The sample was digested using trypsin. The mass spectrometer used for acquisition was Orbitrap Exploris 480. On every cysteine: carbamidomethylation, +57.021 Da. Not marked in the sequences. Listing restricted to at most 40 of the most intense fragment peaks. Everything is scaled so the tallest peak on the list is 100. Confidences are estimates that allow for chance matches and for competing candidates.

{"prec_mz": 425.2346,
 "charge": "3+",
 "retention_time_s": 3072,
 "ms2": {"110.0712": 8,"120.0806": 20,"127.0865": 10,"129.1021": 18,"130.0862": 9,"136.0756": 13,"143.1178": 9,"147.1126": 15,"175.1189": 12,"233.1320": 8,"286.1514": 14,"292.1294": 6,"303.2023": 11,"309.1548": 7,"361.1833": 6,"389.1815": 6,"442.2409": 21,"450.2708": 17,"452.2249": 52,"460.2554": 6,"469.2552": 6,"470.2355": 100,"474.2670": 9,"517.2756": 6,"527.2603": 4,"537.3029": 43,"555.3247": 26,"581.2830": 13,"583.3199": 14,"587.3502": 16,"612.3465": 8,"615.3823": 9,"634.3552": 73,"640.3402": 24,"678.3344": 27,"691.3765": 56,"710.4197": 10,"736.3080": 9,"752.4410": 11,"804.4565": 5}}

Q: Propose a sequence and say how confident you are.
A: REPSLGPSFGVK, almost certain, 99%

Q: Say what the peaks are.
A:
120.0806 immonium F
129.1021 y1-H2O
130.0862 y1-NH3
147.1126 y1
286.1514 b2
292.1294 int. SFG
303.2023 y3
389.1815 int. GPSF
442.2409 a4
450.2708 y4
452.2249 b4-H2O
470.2355 b4
537.3029 y5
555.3247 a5
583.3199 b5
612.3465 a6
634.3552 y6
640.3402 b6
691.3765 y7
804.4565 y8

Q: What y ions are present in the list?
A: y1, y3, y4, y5, y6, y7 and y8.